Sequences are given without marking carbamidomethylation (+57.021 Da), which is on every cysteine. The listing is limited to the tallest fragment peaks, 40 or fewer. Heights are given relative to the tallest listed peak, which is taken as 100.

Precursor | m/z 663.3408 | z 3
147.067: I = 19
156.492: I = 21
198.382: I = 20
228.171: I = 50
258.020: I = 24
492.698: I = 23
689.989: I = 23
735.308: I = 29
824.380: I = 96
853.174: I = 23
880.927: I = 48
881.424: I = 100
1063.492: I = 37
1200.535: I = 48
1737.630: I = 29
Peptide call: VKLTQAFHGSAITDEENK
Certainty: probable, 90%
Competing matches: none found
Chemical formula: C86H138N24O30
Calculated mass: 1987.0011 Da
Explained intensity: 69%
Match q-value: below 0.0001
Residues the ladder does not order: V1-K2, T4-F7, G9-I12, T13-K18
Identified fragments: 881.424 = y16^2 M+1, 824.380 = y15^2, 228.171 = b2, 1200.535 = y11, 880.927 = y16^2, 1063.492 = y10, 735.308 = y6

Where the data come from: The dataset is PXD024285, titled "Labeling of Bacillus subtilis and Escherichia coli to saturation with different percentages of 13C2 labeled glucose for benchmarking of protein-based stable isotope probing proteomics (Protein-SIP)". The study's record names Escherichia coli and Bacillus subtilis subsp. subtilis 6051-HGW. Conditions of this sample: strain: ATCC 6051; material: cells; medium: Bacillus minimal medium with glucose; treatment: glucose-2-13C labeling; dose: 0% 13C2 glucose (natural abundance). The protein sample was treated with trypsin for digestion. Measured on Q Exactive Plus (HCD).